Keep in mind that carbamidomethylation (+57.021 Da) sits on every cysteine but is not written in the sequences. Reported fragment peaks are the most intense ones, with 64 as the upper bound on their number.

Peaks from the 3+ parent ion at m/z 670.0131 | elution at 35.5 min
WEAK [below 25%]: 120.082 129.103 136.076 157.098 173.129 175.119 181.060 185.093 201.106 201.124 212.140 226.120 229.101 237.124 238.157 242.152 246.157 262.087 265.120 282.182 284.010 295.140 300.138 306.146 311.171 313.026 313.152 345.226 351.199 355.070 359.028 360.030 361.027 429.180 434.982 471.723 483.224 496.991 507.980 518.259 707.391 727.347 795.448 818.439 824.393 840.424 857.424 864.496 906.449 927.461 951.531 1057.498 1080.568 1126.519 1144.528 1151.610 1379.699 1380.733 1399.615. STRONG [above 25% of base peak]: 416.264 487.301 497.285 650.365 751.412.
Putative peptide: SPQSTKPMAESITYAAVAR
Match probability: 0.99
Modified residues: none
Chemical formula: C86H142N24O29S
Share of listed intensity explained: 65%
Cleavages seen: 14 of 18
Source protein: Leukocyte-associated immunoglobulin-like receptor 1 (LAIR1, Q6GTX8)
Taxon: Homo sapiens
Ion assignments: y7 = 751.412 | y5 = 487.301 | y6 = 650.365 | y4 = 416.264 | internal TY-CO = 237.124 | y9 = 951.531 | y1 = 175.119 | internal SI-CO = 173.129 | y13 = 1379.699 | a2 = 157.098 | y8 = 864.496 | Y immonium = 136.076 | y3 = 345.226 | b11-H2O = 1126.519 | y2 = 246.157 | internal PMA = 300.138 | b2 = 185.093 | internal PMAE = 429.180 | b8 = 857.424 | b3 = 313.152 | y10 = 1080.568 | b3-H2O = 295.140 | b10 = 1057.498 | y11 = 1151.610 | b11 = 1144.528 | internal SI = 201.124 | internal PM-CO = 201.106 | internal PQ = 226.120 | internal TY = 265.120 | b5-H2O = 483.224 | internal PM = 229.101 | internal AAV = 242.152 | internal YAA = 306.146

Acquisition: Biological source: Homo sapiens. Which fragmentation method? HCD.